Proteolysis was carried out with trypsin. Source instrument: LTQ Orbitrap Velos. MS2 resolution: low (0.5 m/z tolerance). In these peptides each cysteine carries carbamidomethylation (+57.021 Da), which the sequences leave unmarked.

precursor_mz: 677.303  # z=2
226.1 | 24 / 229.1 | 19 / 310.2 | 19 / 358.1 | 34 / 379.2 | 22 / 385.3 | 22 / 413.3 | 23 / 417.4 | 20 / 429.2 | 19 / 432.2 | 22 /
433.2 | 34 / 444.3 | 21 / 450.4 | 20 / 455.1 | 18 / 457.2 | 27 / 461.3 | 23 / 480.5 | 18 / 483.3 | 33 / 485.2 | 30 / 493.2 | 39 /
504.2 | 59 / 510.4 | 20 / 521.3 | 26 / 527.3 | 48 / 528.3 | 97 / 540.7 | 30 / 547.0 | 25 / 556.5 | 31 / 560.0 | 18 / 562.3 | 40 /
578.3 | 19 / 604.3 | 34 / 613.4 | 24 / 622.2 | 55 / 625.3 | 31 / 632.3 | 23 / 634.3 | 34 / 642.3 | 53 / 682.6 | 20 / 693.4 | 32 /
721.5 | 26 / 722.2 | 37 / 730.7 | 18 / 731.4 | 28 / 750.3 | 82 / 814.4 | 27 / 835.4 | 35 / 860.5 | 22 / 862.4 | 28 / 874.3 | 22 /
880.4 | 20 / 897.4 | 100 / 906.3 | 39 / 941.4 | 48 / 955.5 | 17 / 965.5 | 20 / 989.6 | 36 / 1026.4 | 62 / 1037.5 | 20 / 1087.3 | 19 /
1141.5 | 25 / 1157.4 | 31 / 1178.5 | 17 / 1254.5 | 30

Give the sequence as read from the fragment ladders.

The neutral mass calculated from the precursor m/z 677.303 and charge 2+ is 1352.591 Da.

Start at 19.018 (water plus a proton) and follow the y series from the C-terminus:
y 493.2: +474.2 = a gap (residues unknown)
y 622.2: +129.0 = E
y 693.4: +71.2 = A
y 750.3: +56.9 = G
y 897.4: +147.1 = F
y 1026.4: +129.0 = E
y 1157.4: +131.0 = M
y 1254.5: +97.1 = P
Between the last y ion and the whole peptide (MH+): 99.1 = V

b series from the N-terminal end, starting value H+ (1.007):
b 457.2: +456.2 = a gap (residues unknown)
b 604.3: +147.1 = F

These steps get as far as VPMEFGAE<gap 474.2>, leaving the gaps open.

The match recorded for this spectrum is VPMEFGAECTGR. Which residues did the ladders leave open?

- C(cam)TGR: calculated 474.201, observed 474.2
The whole peptide comes to 1352.585 Da, against 1352.591 measured.

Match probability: 99%
Labelled peaks: {"y4": 493.2, "y5": 622.2, "y6": 693.4, "y7": 750.3, "y8": 897.4, "y9": 1026.4, "y10": 1157.4, "y11": 1254.5, "b4": 457.2, "b5": 604.3, "y8-NH3": 880.4, "b3-H2O": 310.2, "a4": 429.2}